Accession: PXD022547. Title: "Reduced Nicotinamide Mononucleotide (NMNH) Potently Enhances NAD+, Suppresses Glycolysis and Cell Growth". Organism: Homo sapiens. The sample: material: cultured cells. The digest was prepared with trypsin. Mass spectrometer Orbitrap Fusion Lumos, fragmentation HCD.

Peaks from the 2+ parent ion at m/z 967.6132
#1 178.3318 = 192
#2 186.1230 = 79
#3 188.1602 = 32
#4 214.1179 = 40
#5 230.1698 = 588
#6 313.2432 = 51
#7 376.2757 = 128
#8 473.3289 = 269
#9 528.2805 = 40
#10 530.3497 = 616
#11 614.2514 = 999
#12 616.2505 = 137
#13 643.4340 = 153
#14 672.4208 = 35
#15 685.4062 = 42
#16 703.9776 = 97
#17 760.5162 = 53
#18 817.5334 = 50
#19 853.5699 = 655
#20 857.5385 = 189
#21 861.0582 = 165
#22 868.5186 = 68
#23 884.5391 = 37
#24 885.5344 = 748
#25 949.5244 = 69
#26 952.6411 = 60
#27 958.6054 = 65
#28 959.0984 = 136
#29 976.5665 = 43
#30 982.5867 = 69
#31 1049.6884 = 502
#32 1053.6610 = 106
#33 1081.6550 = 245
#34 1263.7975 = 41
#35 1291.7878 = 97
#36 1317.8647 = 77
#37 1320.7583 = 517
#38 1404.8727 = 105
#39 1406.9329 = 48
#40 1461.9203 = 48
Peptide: NVSNLK[TMT6plex]PVPLIGPK[TMT6plex]
Confidence: 0.99
Other possibilities: n/a
Modified residues: a TMT 6/10/11-plex tag on K6 and a TMT 6/10/11-plex tag on K14
Formula: C84[13C]8H158N20[15N]2O22
Theoretical neutral mass: 1933.2130 Da
Mass error: -0.6 ppm
Intensity explained: 71%
Protein match: Saccharopine dehydrogenase-like oxidoreductase (SCCPDH, Q8NBX0)
Organism: Homo sapiens
Neutral mass: 1933.212 Da
Residues the ladder does not order: N1-V2, P9-L10
Identified fragments:
186.1230 → a2
214.1179 → b2
230.1698 → whole tag
376.2757 → y1
473.3289 → y2
528.2805 → b5
530.3497 → y3
643.4340 → y4
672.4208 → SNLK[TMT6plex] internal
703.9776 → y9^2+
760.5162 → y10^2+
817.5334 → y11^2+
853.5699 → y6
857.5385 → a6
861.0582 → y12^2+
868.5186 → b6-NH3
885.5344 → b6
952.6411 → y7
958.6054 → parent-H2O^2+
959.0984 → parent-NH3^2+
982.5867 → b7
1049.6884 → y8
1053.6610 → a8
1081.6550 → b8
1263.7975 → a10
1291.7878 → b10
1404.8727 → b11
1406.9329 → y9